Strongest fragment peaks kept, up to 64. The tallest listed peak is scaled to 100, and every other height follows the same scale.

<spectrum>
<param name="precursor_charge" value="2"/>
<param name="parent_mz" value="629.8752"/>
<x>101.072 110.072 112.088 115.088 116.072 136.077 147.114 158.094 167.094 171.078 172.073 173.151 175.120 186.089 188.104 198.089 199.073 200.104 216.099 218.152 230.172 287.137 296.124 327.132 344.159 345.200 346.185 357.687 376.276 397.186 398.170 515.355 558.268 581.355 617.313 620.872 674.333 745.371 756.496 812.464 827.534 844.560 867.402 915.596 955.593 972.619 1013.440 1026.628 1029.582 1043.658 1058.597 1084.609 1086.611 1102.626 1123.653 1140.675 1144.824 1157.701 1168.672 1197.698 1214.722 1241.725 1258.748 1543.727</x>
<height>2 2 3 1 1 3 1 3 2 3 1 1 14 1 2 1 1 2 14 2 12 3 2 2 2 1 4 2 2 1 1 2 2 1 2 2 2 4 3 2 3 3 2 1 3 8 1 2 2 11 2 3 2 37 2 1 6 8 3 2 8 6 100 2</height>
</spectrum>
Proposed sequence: TNAGAAQLK[TMT6plex]R, probability 99%
Mods: a TMT 6/10/11-plex tag on K9
Precursor mass error: +0.2 ppm
Cleavages seen: 6 of 9
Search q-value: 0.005
Protein's organism: Cupriavidus necator
Marked peaks: [(175.120, "y1+"), (844.560, "y5+"), (915.596, "y6+"), (972.619, "y7+"), (1043.658, "y8+"), (1157.701, "y9+"), (216.099, "b2+"), (287.137, "b3+"), (344.159, "b4+"), (158.094, "y1-NH3+"), (515.355, "y2-NH3+"), (756.496, "y4-NH3+"), (827.534, "y5-NH3+"), (955.593, "y7-NH3+"), (1026.628, "y8-NH3+"), (1140.675, "y9-NH3+"), (198.089, "b2-H2O+"), (199.073, "b2-NH3+"), (327.132, "b4-NH3+"), (397.186, "b5-H2O+"), (398.170, "b5-NH3+"), (188.104, "a2+"), (620.872, "precursor-H2O++"), (1258.748, "precursor+"), (200.104, "int. AGA"), (101.072, "imm Q"), (112.088, "imm R-NH3"), (230.172, "cleaved tag")]

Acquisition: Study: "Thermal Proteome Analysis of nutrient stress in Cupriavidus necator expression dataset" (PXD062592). Sample species: Cupriavidus necator H16. Experimental condition: strain: H16; material: cells. The protease used was trypsin. Data acquired on Q Exactive. The peak lists were processed by MaxQuant, which moves fragments of known charge to their 1+ m/z.